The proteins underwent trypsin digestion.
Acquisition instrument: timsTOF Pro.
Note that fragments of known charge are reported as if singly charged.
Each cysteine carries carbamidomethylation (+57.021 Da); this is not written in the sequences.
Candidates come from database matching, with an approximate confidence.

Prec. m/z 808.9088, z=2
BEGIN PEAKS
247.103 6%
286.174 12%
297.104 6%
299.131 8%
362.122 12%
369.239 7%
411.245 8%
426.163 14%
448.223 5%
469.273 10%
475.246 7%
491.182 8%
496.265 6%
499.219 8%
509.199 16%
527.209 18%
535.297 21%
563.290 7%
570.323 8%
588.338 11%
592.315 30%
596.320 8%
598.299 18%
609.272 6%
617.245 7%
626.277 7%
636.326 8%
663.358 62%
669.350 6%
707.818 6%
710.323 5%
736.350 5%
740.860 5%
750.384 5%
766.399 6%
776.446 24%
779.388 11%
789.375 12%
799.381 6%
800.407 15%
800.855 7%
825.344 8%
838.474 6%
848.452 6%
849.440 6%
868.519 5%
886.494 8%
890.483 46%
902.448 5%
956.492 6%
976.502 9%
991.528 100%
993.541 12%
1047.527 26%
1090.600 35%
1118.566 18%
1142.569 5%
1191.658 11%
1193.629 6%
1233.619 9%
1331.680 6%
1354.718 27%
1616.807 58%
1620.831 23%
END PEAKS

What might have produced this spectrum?
FDYTVTNLAGGPKPH - near certain

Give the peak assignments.
426.163 = b3 | 496.265 = y10²⁺ | 499.219 = a4 | 509.199 = b4-H2O | 527.209 = b4 | 535.297 = y5 | 592.315 = y6 | 596.320 = y12²⁺ | 626.277 = b5 | 663.358 = y7 | 669.350 = y13-NH3²⁺ | 776.446 = y8 | 800.407 = precursor-NH3²⁺ | 890.483 = y9 | 991.528 = y10 | 1090.600 = y11 | 1191.658 = y12 | 1354.718 = y13 | 1616.807 = precursor